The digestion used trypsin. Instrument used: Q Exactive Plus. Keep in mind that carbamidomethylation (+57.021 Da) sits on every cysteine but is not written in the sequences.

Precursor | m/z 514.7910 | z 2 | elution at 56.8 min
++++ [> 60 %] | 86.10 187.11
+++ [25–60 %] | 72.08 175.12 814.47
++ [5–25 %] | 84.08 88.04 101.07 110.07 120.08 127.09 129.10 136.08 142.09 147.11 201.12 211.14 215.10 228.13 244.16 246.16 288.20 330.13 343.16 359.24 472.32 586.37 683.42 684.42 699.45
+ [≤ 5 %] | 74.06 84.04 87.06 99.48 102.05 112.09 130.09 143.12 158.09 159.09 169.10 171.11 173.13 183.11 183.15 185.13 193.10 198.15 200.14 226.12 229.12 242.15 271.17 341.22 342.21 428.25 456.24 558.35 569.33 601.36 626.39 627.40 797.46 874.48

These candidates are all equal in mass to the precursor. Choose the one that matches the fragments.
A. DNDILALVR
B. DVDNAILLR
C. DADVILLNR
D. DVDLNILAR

Choice D, DVDLNILAR.

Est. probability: 0.99
Marked peaks: V immonium = 72.08, L/I immonium = 86.10, N immonium = 87.06, a1 = 88.04, R-NH3 immonium = 112.09, y1-NH3 = 158.09, y1 = 175.12, int. LA = 185.13, a2 = 187.11, int. LN-CO = 200.14, int. DL-CO = 201.12, b2 = 215.10, int. LN = 228.13, int. DL = 229.12, y2 = 246.16, b3 = 330.13, int. LNI = 341.22, y3-NH3 = 342.21, int. DLN = 343.16, y3 = 359.24, int. DLNI = 456.24, y4 = 472.32, y5-NH3 = 569.33, y5 = 586.37, y6 = 699.45, y7-NH3 = 797.46, y7 = 814.47